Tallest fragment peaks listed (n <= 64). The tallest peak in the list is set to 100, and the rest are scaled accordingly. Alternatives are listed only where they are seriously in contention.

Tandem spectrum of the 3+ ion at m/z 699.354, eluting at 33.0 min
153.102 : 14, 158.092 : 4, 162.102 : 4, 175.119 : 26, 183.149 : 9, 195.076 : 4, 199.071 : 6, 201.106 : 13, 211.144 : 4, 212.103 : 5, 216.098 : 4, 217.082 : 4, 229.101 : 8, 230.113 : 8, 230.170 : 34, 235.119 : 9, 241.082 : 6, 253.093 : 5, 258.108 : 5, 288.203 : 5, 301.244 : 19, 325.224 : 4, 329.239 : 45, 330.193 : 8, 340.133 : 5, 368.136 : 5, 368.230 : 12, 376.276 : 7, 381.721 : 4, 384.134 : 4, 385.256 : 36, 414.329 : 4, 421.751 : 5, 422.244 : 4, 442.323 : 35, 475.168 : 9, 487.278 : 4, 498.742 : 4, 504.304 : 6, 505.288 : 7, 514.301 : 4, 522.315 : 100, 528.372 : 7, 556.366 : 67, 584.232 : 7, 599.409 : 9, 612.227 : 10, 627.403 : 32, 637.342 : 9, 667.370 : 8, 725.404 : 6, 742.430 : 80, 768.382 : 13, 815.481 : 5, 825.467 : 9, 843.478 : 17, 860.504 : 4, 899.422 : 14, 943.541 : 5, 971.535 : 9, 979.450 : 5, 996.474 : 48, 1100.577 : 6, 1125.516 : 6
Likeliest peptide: (tmt)-VLNADTQEPMMDHPLR
Est. probability: 99%
Formula: C86[13C]4H147N24[15N]O28S2 | Calculated mass: 2095.0393 Da | Intensity explained: 88% | Bond coverage: 15 of 15 | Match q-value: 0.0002 | Taxon: Rattus norvegicus | Residues the ladder does not order: none
Marked peaks: 158.092 y1-NH3, 175.119 y1, 183.149 int PL-CO, 199.071 int DT-H2O, 201.106 int PM-CO, 211.144 int PL, 212.103 int TQ-H2O, 217.082 int DT, 229.101 int PM, 230.113 int TQ, 230.170 cleaved tag, 235.119 int HP, 253.093 int DH, 258.108 int QE, 288.203 y2, 301.244 a1, 329.239 b1, 368.230 y3-NH3, 384.134 int MDH, 385.256 y3, 414.329 a2, 442.323 b2, 475.168 int PMMD, 498.742 y8²⁺, 504.304 y4-H2O, 505.288 y4-NH3, 522.315 y4, 528.372 a3, 556.366 b3, 599.409 a4, 612.227 int PMMDH, 627.403 b4, 637.342 y5, 725.404 b5-NH3, 742.430 b5, 768.382 y6, 815.481 a6, 825.467 b6-H2O, 843.478 b6, 899.422 y7, 943.541 a7, 971.535 b7, 979.450 y8-NH3, 996.474 y8, 1100.577 b8, 1125.516 y9

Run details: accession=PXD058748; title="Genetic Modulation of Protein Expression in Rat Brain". The sample was taken from Rattus norvegicus. Recorded for this sample: material: whole brain. Proteolysis was carried out with trypsin. Recorded with HCD fragmentation (instrument: Orbitrap Fusion).